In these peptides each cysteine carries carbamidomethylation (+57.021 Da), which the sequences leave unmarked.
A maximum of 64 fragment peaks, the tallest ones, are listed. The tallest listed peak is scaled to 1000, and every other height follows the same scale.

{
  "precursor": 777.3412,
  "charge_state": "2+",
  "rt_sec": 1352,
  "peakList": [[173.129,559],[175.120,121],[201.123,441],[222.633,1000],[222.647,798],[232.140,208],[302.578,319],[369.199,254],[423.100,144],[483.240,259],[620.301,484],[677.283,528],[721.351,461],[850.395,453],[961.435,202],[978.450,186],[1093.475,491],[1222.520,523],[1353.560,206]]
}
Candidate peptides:
  SLMEDQETHNHGR	99%
Modified residues: none
Theoretical neutral mass: 1552.6689 Da
Error: -0.6 ppm
Cleavages seen: 11 of 12
Taxon: Cajanus cajan
Termini: one end was not made by the enzyme
Stretches of unproven order: S1-L2
Labelled peaks: a2 = 173.129, y1 = 175.120, b2 = 201.123, y2 = 232.140, y3 = 369.199, y4 = 483.240, y5 = 620.301, y11^2 = 677.283, y6 = 721.351, y7 = 850.395, y8 = 978.450, y9 = 1093.475, y10 = 1222.520, y11 = 1353.560

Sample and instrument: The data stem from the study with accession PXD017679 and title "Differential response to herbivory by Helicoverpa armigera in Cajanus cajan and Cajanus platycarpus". The sample material stems from Cajanus cajan. Conditions of this sample: material: leaf. The digestion used trypsin. MS instrument: Q Exactive HF.